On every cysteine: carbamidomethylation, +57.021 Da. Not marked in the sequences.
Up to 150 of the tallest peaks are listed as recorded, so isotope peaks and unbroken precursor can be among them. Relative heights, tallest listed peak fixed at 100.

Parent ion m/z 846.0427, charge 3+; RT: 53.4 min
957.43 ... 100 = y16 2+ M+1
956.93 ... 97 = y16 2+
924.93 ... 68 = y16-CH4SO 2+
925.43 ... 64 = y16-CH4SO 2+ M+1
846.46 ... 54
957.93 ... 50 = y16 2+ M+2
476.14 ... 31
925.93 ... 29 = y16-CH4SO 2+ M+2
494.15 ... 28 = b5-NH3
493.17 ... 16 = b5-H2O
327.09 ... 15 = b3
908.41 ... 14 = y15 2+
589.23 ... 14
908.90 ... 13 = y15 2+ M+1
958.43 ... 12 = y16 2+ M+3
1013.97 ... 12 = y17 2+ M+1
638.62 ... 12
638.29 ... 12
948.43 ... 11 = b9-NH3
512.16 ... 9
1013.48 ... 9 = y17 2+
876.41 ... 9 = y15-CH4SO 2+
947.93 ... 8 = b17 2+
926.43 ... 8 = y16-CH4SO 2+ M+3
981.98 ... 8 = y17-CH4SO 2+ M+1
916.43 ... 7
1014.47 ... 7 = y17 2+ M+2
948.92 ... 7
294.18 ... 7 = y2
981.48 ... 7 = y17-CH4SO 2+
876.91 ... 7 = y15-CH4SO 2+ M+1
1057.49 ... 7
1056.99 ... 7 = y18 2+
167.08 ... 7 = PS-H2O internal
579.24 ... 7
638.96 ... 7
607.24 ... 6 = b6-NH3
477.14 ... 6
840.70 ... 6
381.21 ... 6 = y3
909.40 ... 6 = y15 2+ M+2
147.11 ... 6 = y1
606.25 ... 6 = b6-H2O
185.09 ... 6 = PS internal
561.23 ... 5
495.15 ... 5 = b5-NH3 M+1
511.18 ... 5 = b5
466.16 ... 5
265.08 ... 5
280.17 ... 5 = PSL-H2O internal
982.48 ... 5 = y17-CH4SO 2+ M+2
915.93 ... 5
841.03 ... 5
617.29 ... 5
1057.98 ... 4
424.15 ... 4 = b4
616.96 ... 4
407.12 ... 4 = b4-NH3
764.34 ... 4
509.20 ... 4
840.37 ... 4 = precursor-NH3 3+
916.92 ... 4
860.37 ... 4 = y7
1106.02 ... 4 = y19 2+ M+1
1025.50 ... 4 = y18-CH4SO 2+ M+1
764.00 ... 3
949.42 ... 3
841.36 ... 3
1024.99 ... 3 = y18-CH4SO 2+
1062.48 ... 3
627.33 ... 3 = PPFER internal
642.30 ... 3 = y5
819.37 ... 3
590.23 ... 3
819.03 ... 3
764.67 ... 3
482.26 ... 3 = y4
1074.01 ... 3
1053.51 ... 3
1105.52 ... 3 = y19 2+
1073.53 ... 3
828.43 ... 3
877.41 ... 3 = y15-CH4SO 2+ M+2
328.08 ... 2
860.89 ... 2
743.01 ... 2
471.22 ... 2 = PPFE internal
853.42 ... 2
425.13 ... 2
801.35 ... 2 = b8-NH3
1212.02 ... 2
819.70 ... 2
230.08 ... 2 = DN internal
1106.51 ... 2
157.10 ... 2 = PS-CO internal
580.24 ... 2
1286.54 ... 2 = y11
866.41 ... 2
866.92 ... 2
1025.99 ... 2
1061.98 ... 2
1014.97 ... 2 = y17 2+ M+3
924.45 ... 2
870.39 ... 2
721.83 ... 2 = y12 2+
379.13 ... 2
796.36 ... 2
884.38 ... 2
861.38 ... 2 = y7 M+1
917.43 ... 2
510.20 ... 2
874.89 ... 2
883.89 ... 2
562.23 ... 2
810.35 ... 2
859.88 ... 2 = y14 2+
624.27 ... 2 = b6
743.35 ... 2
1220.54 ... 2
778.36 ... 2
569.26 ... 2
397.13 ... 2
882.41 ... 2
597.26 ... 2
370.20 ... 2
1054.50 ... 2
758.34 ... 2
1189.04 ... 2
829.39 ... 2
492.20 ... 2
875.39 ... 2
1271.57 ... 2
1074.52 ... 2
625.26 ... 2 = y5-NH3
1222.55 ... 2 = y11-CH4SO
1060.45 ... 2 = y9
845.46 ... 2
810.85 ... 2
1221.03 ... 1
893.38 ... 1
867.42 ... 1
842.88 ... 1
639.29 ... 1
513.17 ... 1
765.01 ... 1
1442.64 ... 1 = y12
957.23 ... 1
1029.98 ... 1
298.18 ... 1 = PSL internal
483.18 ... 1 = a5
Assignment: D[Dehydrated]DNPSLPPFERPEAEAM[Oxidation]CTSFK - 0.45; else DD[Dehydrated]NPSLPPFERPEAEAM[Oxidation]CTSFK - 0.45
Source protein: Albumin (Alb, P07724); Protein positions: 131-152; Measured neutral mass: 2535.106 Da

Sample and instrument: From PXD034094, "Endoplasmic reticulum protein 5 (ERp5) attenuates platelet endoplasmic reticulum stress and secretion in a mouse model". Organism: Mus musculus. Washed mouse platelets stimulated with thrombin (0.5 U/ml, 5 min); releasate and pellet lysed in SDC, reduced, alkylated, trypsin-digested, StageTip cleanup; nanoLC C18 50 cm, 70 min gradient, Orbitrap DDA top-20 HCD. Recorded for this sample: genotype: wild type; material: platelet releasate; treatment: thrombin 0.5 U/ml; time: 5 min; sex: male. Proteins were digested with trypsin. The measurements used Q Exactive HF as the mass spectrometer and HCD for fragmentation.